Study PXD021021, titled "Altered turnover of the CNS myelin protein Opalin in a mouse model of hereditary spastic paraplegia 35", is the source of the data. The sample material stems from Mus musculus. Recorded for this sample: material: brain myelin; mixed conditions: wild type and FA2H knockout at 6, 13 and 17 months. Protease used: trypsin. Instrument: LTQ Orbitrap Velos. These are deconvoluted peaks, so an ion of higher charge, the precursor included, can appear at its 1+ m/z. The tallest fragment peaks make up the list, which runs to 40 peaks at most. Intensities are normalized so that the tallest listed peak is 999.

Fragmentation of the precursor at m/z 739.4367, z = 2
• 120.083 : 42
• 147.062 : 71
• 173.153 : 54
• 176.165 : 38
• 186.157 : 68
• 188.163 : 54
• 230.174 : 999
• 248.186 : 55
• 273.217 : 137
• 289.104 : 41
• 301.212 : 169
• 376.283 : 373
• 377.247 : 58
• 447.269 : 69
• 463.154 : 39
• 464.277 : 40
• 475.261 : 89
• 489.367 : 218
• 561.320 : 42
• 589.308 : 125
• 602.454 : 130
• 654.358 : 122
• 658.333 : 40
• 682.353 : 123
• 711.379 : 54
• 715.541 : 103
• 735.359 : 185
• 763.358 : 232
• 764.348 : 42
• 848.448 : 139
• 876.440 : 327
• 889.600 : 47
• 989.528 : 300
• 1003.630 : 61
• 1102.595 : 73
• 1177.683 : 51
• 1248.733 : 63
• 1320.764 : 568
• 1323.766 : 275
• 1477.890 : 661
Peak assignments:
  376.283 y1 +K[+229.1629]
  489.367 y2 +L
  602.454 y3 +L
  715.541 y4 +L
  1003.630 y6 +NC[+71.0371]
  1177.683 y7 +C[+71.0371]
  301.212 b1 +[+229.1629]-A
  475.261 b2 +C[+71.0371]
  589.308 b3 +N
  763.358 b4 +C[+71.0371]
  876.440 b5 +L
  989.528 b6 +L
  273.217 a1
  447.269 a2
  735.359 a4
  848.448 a5
  1477.890 p
  463.154 int(C[+71.0371]NC[+71.0371])
  230.174 intact tag
Best match: [+229.1629]-AC[+71.0371]NC[+71.0371]LLLK[+229.1629]
Reliability: confident, 99%
PTMs: a TMT 6/10/11-plex tag on the N-terminus, propionamide on C2, propionamide on C4 and a TMT 6/10/11-plex tag on K8; Mass error: +1.8 ppm; Share of listed intensity explained: 69%; Bond coverage: 7 of 7; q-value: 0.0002; Measured neutral mass: 1476.859 Da